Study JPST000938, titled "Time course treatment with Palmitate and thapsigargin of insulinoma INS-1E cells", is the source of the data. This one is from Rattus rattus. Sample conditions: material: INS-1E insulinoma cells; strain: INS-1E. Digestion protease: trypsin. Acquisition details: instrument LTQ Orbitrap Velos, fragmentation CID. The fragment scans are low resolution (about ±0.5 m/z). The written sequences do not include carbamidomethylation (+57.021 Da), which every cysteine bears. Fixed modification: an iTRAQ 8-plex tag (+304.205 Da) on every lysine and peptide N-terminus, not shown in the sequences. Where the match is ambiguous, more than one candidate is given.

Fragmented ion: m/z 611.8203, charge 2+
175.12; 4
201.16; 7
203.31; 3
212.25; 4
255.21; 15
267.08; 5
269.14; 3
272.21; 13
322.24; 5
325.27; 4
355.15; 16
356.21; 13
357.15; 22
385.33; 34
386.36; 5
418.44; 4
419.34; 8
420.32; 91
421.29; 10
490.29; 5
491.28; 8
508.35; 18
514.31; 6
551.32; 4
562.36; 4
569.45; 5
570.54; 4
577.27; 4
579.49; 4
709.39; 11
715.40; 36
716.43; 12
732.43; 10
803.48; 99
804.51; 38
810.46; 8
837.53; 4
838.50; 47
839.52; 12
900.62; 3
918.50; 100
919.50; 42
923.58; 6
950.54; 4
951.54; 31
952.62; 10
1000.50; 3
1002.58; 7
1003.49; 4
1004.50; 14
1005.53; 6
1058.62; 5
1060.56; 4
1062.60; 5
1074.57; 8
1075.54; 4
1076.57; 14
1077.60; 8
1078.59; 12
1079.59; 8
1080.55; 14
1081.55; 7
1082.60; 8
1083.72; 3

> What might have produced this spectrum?
DAW(+31.99)EIPR
Confidence: 90%

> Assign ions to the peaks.
  175.12 y1
  272.21 y2
  385.33 y3
  514.31 y4
  732.43 y5
  803.48 y6
  420.32 b1
  491.28 b2
  709.39 b3
  838.50 b4
  951.54 b5
  255.21 y2-NH3
  715.40 y5-NH3
  810.46 a4
  923.58 a5
  386.36 y3 13C
  421.29 b1 13C
  716.43 y5-NH3 13C
  804.51 y6 13C
  839.52 b4 13C
  952.62 b5 13C

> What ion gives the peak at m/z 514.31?
At m/z 514.31 the ion is y4, which denotes the last 4 residues (EIPR), charge 1+.

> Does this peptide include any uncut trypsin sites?
It has none.

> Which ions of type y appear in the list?
y1, y2, y3, y4, y5 and y6.

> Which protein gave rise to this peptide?
Tyrosine-protein kinase HCK (Hck, P50545, Rattus norvegicus), residues 251 to 257 (shared; other genes: 3).